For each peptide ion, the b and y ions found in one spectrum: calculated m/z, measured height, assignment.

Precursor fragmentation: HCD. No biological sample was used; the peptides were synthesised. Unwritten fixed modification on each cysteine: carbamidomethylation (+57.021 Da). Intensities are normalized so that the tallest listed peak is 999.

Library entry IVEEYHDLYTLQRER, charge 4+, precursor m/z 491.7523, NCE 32
597.317/999 y9++
665.847/886 y10++
747.378/659 y11++
444.234/547 y10+++
584.616/547 y13+++
811.900/547 y12++
539.804/509 y8++
617.639/490 y14+++
498.588/396 y11+++
876.421/283 y13++
213.160/189 b2
175.119/151 y1
483.262/132 y7++
541.602/113 y12+++
401.730/38 y6++
588.321/38 y4
1078.600/19 y8

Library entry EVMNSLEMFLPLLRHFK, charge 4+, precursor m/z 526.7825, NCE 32
455.785/999 y7++
910.562/749 y7
715.902/460 y11++
651.381/420 y10++
585.861/400 y9++
512.327/320 y8++
561.234/260 b5
587.341/100 y4
294.181/90 y2
700.425/90 y5
229.118/70 b2
813.509/70 y6
1023.646/70 y8
147.113/60 y1
360.159/40 b3
431.240/40 y3
1170.715/40 y9
407.258/30 y6++
474.202/30 b4
674.318/30 b6
772.445/30 y12++
815.961/30 y13++
304.192/20 y7+++
434.590/20 y10+++
803.360/20 b7
872.982/20 y14++

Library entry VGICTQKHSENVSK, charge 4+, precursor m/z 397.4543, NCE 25
496.581/999 y13+++
659.318/529 b6
439.879/140 y11+++
477.573/120 y12+++
579.299/120 y10++
234.145/50 y2
627.798/40 b11++
663.331/40 y6
147.113/30 y1
800.390/30 y7
157.097/20 b2
400.698/20 y7++
447.256/20 y4
464.746/20 y8++
677.333/10 b12++

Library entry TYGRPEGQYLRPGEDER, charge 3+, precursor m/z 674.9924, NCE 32
860.408/999 b15++
304.162/759 y2
773.368/200 y13++
660.321/180 y11++
175.119/150 y1
661.336/140 b11++
702.305/130 y6
924.929/100 b16++
478.241/70 b4
704.336/50 b6
265.118/40 b2
802.894/40 b14++
351.656/30 y6++
889.416/30 b8
419.188/20 y3
1052.480/20 b9
445.212/10 b8++
1165.564/10 b10

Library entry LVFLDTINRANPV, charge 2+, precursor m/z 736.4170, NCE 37
215.139/999 y2
213.160/789 b2
999.522/440 y9
884.495/330 y8
1259.674/270 y11
670.363/260 y6
360.228/220 b3
1112.606/210 y10
1257.695/140 b11
783.447/120 y7
556.320/70 y5
329.182/50 y3
1072.615/40 b9
1143.652/20 b10
473.312/10 b4
689.387/10 b6
1358.743/10 y12

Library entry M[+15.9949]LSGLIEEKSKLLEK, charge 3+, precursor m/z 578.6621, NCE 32
737.430/999 y13++
693.914/270 y12++
261.127/250 b2
717.451/180 y6
608.861/170 y10++
147.113/160 y1
793.972/160 y14++
487.798/120 y8++
552.319/120 y9++
1103.631/120 y9
276.155/90 y2
389.239/80 y3
502.324/80 y4
665.403/70 y11++
845.545/70 y7
974.588/60 y8
348.159/50 b3
423.276/50 y7++
518.264/30 b5
630.419/30 y5
673.373/30 b12++
1216.715/30 y10
405.180/20 b4

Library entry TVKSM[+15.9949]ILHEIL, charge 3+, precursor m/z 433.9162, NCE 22
528.281/999 b9++
584.823/599 b10++
550.313/460 y9++
132.102/440 y1
599.847/230 y10++
463.760/120 b8++
201.123/90 b2
245.186/70 y2
486.265/50 y8++
624.372/40 y5
563.286/30 b5
282.147/20 b5++
511.287/20 y4
676.370/20 b6
789.454/20 b7
737.456/10 y6
971.523/10 y8
1055.555/10 b9

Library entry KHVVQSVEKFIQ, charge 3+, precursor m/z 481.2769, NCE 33
147.076/999 y1
664.366/210 y5
365.230/140 b3
518.301/110 b9++
591.835/110 b10++
260.160/100 y2
266.161/90 b2
464.298/80 b4
535.324/80 y4
679.389/80 b6
850.467/70 y7
907.500/50 b8
340.198/40 b6++
648.377/40 b11++
763.435/40 y6
407.229/30 y3
778.457/30 b7
232.653/20 b4++
296.682/20 b5++
389.732/20 b7++
454.253/20 b8++
657.364/20 y11++
1035.595/10 b9